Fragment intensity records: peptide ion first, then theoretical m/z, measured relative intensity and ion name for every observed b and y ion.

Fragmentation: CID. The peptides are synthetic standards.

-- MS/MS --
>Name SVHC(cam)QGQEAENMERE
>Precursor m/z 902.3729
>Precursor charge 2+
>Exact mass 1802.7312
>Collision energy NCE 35
mass  rel. int.  Annotation
304.1616  17  y2
324.1666  47  b3
399.1716  2  b7^2
433.2041  23  y3
463.6929  5  b8^2
484.1973  29  b4
499.2114  10  b9^2
504.2086  5  y8^2
564.2446  40  y4
568.2379  4  y9^2
612.2559  61  b5
620.7542  3  b11^2
669.2773  32  b6
678.2875  133  y5
686.2744  23  b12^2
740.7932  63  y12^2
750.7957  8  b13^2
797.3359  108  b7
807.3301  72  y6
809.3226  999  y13^2
828.8463  176  b14^2
878.3672  137  y7
926.3785  69  b8
997.4156  67  b9
1007.4099  103  y8
1126.4583  80  b10
1135.4684  47  y9
1192.4899  182  y10
1240.5011  33  b11
1320.5485  70  y11
1371.5416  29  b12
1480.5791  134  y12
1500.5842  28  b13
1617.6381  5  y13

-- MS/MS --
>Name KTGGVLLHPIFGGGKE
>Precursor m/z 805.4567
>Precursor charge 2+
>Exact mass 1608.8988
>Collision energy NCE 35
mass  rel. int.  Annotation
230.1499  2  b2
276.1554  28  y2
287.1714  15  b3
333.1768  27  y3
344.1928  35  b4
390.1983  24  y4
443.2613  55  b5
447.2198  239  y5
452.2742  24  b9^2
471.2456  12  y9^2
508.8162  5  b10^2
556.3453  131  b6
582.3504  36  b11^2
584.3297  36  y11^2
594.2882  330  y6
610.8611  63  b12^2
639.3719  84  b13^2
662.3746  69  y13^2
667.8826  128  b14^2
669.4294  395  b7
690.8853  155  y14^2
707.3723  101  y7
731.9301  999  b15^2
741.4092  561  y15^2
806.4883  2  b8
903.5411  34  b9
941.4839  347  y9
1016.6251  208  b10
1054.5680  208  y10
1163.6935  135  b11
1167.6521  221  y11
1220.7150  41  b12
1266.7205  24  y12
1277.7365  41  b13
1323.7419  16  y13
1334.7579  87  b14
1380.7634  53  y14
1462.8529  19  b15
1481.8110  72  y15

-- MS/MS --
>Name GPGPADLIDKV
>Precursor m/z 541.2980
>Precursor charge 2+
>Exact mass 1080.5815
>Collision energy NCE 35
mass  rel. int.  Annotation
155.0815  45  b2
212.1030  221  b3
246.1812  472  y2
294.1918  5  y5^2
309.1557  36  b4
361.2082  695  y3
380.1928  274  b5
387.2238  6  y7^2
435.7502  593  y8^2
464.2609  695  y9^2
474.2922  599  y4
482.7585  282  b10^2
495.2198  400  b6
512.7873  661  y10^2
587.3763  528  y5
608.3038  239  b7
702.4033  444  y6
721.3879  809  b8
773.4404  221  y7
836.4149  963  b9
870.4931  617  y8
927.5146  999  y9
964.5098  209  b10
1024.5674  1  y10

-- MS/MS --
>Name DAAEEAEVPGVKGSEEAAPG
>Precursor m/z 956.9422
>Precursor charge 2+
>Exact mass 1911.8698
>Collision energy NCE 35
mass  rel. int.  Annotation
315.1663  1  y4
387.1510  14  b4
444.2089  2  y5
501.2485  2  y11^2
516.1936  5  b5
573.2515  5  y6
587.2308  12  b6
599.3091  2  y13^2
627.3041  6  b13^2
660.2835  7  y7
670.8201  5  b14^2
699.3490  12  y15^2
716.2733  65  b7
717.3050  11  y8
799.8627  26  b16^2
815.3417  351  b8
828.3916  6  y17^2
835.3812  148  b17^2
845.4000  64  y9
870.8998  999  b18^2
899.4287  75  y19^2
912.3945  15  b9
919.4261  90  b19^2
944.4683  4  y10
969.4160  4  b10
1001.4898  5  y11
1068.4844  75  b11
1098.5426  455  y12
1196.5793  5  b12
1197.6110  48  y13
1253.6008  2  b13
1326.6536  13  y14
1340.6328  13  b14
1397.6907  11  y15
1469.6754  9  b15
1526.7333  5  y16
1598.7180  3  b16
1669.7551  47  b17
1740.7922  411  b18

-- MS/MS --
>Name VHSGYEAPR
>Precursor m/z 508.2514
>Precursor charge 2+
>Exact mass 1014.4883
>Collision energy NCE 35
mass  rel. int.  Annotation
175.1190  6  y1
236.6293  5  y4^2
237.1346  614  b2
272.1717  27  y2
272.6294  27  b5^2
318.1610  1  y5^2
324.1666  96  b3
337.1506  1  b6^2
343.2088  129  y3
346.6718  1  y6^2
381.1881  10  b4
421.1956  1  b8^2
458.7172  11  y8^2
472.2514  56  y4
544.2514  34  b5
635.3148  44  y5
673.2940  63  b6
692.3362  446  y6
744.3311  28  b7
779.3682  999  y7
841.3839  4  b8
916.4272  5  y8

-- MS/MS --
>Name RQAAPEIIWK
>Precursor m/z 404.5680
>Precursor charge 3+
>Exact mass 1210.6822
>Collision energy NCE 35
mass  rel. int.  Annotation
143.0871  5  b2^2
147.1128  26  y1
178.6057  30  b3^2
214.1242  345  b4^2
223.6417  6  y3^2
262.6506  47  b5^2
280.1837  98  y4^2
285.1670  48  b2
327.1719  138  b6^2
333.1921  78  y2
344.7050  5  y5^2
356.2041  422  b3
383.7140  270  b7^2
393.2314  999  y6^2
427.2412  610  b4
440.2560  99  b8^2
446.2762  184  y3
464.2686  5  y8^2
524.2939  8  b5
528.2979  9  y9^2
533.2957  64  b9^2
559.3602  143  y4
653.3365  113  b6
688.4028  39  y5
766.4206  16  b7
785.4556  431  y6
856.4927  1  y7
879.5047  3  b8

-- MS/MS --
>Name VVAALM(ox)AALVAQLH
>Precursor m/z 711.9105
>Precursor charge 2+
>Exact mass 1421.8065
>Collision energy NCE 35
mass  rel. int.  Annotation
199.1441  1  b2
269.1608  95  y2
270.1812  68  b3
341.2183  47  b4
397.2194  260  y3
454.3024  88  b5
468.2565  999  y4
485.2629  25  y9^2
541.8050  40  y10^2
567.3250  629  y5
577.3235  48  y11^2
601.3378  147  b6
612.8421  309  y12^2
662.3763  36  y13^2
672.3749  210  b7
680.4090  449  y6
743.4120  242  b8
751.4461  342  y7
822.4832  303  y8
856.4961  539  b9
955.5645  856  b10
969.5186  446  y9
1026.6016  398  b11
1082.6027  225  y10
1153.6398  110  y11
1154.6602  138  b12
1224.6769  106  y12
1267.7443  128  b13

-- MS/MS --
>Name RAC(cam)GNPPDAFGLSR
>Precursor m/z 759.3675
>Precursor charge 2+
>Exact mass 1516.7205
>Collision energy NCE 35
mass  rel. int.  Annotation
228.1455  8  b2
262.1510  14  y2
375.2350  16  y3
377.1767  7  b7^2
383.1981  11  y7^2
388.1761  6  b3
432.2565  28  y4
445.1976  19  b4
470.2087  21  b9^2
480.2509  26  y9^2
537.2723  30  y10^2
559.2405  138  b5
572.2537  40  b11^2
579.3250  38  y5
628.7957  49  b12^2
650.3621  999  y6
656.2933  41  b6
672.3117  23  b13^2
681.3170  29  y13^2
753.3461  10  b7
765.3890  28  y7
862.4418  18  y8
868.3730  856  b8
939.4101  50  b9
959.4945  154  y9
1073.5375  20  y10
1086.4785  63  b10
1130.5588  23  y11
1143.5000  45  b11
1256.5841  38  b12
1290.5896  13  y12
1343.6161  120  b13
1361.6267  50  y13

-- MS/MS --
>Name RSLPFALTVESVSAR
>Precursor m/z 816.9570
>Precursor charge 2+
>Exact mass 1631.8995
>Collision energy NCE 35
mass  rel. int.  Annotation
244.1404  27  b2
246.1561  17  y2
333.1881  92  y3
357.2245  185  b3
374.2034  54  y7^2
393.2371  55  b7^2
432.2565  121  y4
443.7609  56  b8^2
454.2773  32  b4
481.2693  21  y9^2
493.2951  44  b9^2
519.2885  934  y5
590.3220  35  y11^2
601.3324  131  b11^2
601.3456  131  b5
638.8484  102  y12^2
648.3311  154  y6
650.8666  27  b12^2
672.3828  359  b6
694.3826  80  b13^2
695.3904  58  y13^2
729.9012  109  b14^2
747.3995  193  y7
785.4669  739  b7
848.4472  325  y8
886.5145  234  b8
961.5313  549  y9
985.5829  355  b9
1032.5684  193  y10
1114.6255  999  b10
1179.6368  49  y11
1201.6576  274  b11
1276.6896  725  y12
1300.7260  235  b12
1387.7579  163  b13
1389.7737  267  y13
1458.7952  417  b14
1476.8057  492  y14

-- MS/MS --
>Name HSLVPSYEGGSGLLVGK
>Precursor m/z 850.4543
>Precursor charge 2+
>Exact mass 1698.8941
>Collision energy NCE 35
mass  rel. int.  Annotation
303.2027  19  y3
338.1823  52  b3
394.2372  1  y9^2
416.2867  15  y4
437.2507  297  b4
457.2243  4  b8^2
485.7351  3  b9^2
514.2458  6  b10^2
534.3035  5  b5
540.2902  3  y11^2
557.7618  5  b11^2
586.2725  50  b12^2
586.3923  50  y6
621.3355  8  b6
632.3326  49  y13^2
642.8146  7  b13^2
673.4243  15  y7
681.8668  6  y14^2
699.3566  23  b14^2
730.4457  10  y8
738.4089  2  y15^2
748.8908  17  b15^2
777.4016  9  b16^2
781.9249  8  y16^2
784.3988  23  b7
787.4672  57  y9
913.4414  41  b8
916.5098  29  y10
970.4629  5  b9
1027.4844  7  b10
1079.5731  20  y11
1114.5164  16  b11
1166.6052  28  y12
1171.5378  10  b12
1263.6580  999  y13
1284.6219  27  b13
1362.7263  90  y14
1397.7059  26  b14
1475.8104  88  y15
1496.7744  32  b15
1553.7958  12  b16
1562.8424  18  y16

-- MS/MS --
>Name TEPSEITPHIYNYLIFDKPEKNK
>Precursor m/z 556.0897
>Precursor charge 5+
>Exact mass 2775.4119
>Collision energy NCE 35
mass  rel. int.  Annotation
173.4359  1  y4^3
195.1290  1  y3^2
231.0975  195  b2
248.4852  1  y6^3
261.1557  22  y2
308.1767  2  y5^2
328.1503  2  b3
335.8503  24  y8^3
372.2242  37  y6^2
373.5450  167  y9^3
389.2507  12  y3
411.2397  53  y10^3
415.1823  2  b4
429.7376  57  y7^2
465.5941  17  y11^3
503.2718  441  y8^2
503.6084  441  y12^3
518.2933  13  y4
544.2249  24  b5
557.9629  1  y13^3
559.8138  35  y9^2
615.3461  77  y5
616.3559  264  y10^2
641.3439  10  y15^3
657.3090  20  b6
673.6948  18  y16^3
691.8329  462  b12^2
697.8876  7  y11^2
707.3774  30  y17^3
721.3650  6  b18^3
743.4410  32  y6
745.0720  16  y18^3
753.7159  2  b19^3
754.9090  4  y12^2
758.3567  6  b7
773.3646  999  b13^2
788.0862  17  y19^3
796.7301  1  b20^3
817.0969  21  y20^3
829.9067  299  b14^2
836.4407  4  y13^2
839.4285  3  b21^3
855.4094  1  b8
858.4680  53  y7
877.4427  7  b22^3
886.4487  21  b15^2
892.4620  3  y22^3
892.9827  3  y14^2
961.5121  1  y15^2
992.4683  3  b9
1005.5364  7  y8
1010.0386  1  y16^2
1017.4964  1  b17^2
1060.5624  1  y17^2
1105.5524  1  b10
1118.6205  1  y9
1130.0702  1  b19^2
1268.6157  1  b11
1315.6605  1  b22^2
1382.6587  1  b12
1545.7220  1  b13